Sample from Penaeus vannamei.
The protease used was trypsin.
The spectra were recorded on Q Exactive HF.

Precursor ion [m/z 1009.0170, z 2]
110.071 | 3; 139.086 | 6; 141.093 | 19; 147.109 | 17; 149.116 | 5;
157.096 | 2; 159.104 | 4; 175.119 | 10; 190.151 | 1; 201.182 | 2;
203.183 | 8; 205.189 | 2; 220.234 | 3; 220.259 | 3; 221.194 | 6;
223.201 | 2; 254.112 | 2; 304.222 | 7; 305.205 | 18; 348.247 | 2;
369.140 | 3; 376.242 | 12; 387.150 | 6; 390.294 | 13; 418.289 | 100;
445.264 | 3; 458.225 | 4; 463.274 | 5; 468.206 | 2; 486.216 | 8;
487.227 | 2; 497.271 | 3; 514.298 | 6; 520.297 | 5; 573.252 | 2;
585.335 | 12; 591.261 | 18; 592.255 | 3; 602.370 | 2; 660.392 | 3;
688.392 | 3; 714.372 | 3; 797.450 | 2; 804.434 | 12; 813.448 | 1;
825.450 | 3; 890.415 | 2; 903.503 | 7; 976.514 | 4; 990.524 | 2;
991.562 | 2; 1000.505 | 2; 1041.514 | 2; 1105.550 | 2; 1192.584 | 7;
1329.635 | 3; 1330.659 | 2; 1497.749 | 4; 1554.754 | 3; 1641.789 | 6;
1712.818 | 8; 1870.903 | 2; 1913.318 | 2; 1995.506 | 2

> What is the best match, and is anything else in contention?
* (itraq8)-ASGPAHSEYVEAPLER: 0.99

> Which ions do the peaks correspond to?
y1	175.12
y4	514.30
y5	585.34
y6	714.37
y7	813.45
y8	976.51
y9	1105.55
y10	1192.58
y11	1329.64
y13	1497.75
y14	1554.75
y15	1641.79
b2	463.27
b3	520.30
b5	688.39
b6	825.45
b8	1041.51
y4-NH3	497.27
b2-H2O	445.26
precursor-NH3^2	1000.51
Imm-H	110.07

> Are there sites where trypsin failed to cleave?
No, none.